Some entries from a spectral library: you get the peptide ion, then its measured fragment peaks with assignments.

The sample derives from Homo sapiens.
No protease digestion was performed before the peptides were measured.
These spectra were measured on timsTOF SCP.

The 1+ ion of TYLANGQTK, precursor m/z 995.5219
265.125[25] b2 / 300.128[14] int(NGQ) / 325.229[15]
359.227[16] / 378.203[20] b3 / 396.156[13]
398.206[32] / 402.206[26] / 433.237[82] y4
450.199[13] / 462.235[17] int(YLAN) / 480.218[17]
503.201[13] / 519.265[15] / 531.256[16]
547.284[67] y5 / 558.271[13] / 576.286[13]
580.298[24] / 601.281[28] y6-NH3 / 602.295[16] b6-H2O
605.275[15] / 618.321[57] y6 / 620.320[19]
632.343[23] / 638.328[18] / 679.417[13]
691.356[14] / 702.354[25] / 731.394[98] y7
748.363[19] b7 / 768.408[13] / 807.510[22]
850.416[21] / 858.463[16] / 894.472[12] y8
924.524[16] / 951.488[23] / 978.495[100] precursor-NH3
998.154[24]
Confidence: confident, 99%

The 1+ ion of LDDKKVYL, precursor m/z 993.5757
226.121[2] / 244.132[3] int(DK) / 295.171[2]
341.146[2] / 359.153[2] int(DDK) / 372.232[3]
436.224[4] / 454.234[6] b4-H2O / 470.211[2]
471.297[6] int(DKKV) / 472.241[12] b4 / 486.221[2]
487.261[3] / 489.271[4] / 522.331[16] y4
566.302[2] / 568.311[2] / 571.311[4]
576.315[2] / 582.323[9] b5-H2O / 600.337[44] b5
641.361[2] / 650.411[3] / 671.409[3] a6
681.395[17] b6-H2O / 699.405[100] b6 / 749.449[3]
757.064[2] / 765.370[2] / 765.448[4] y6
834.487[5] / 836.362[2] / 862.470[42] b7
865.559[6] / 880.511[3] / 950.526[2]
965.594[11] / 976.555[3] / 977.506[5]
995.584[5]
Confidence: confident, 99%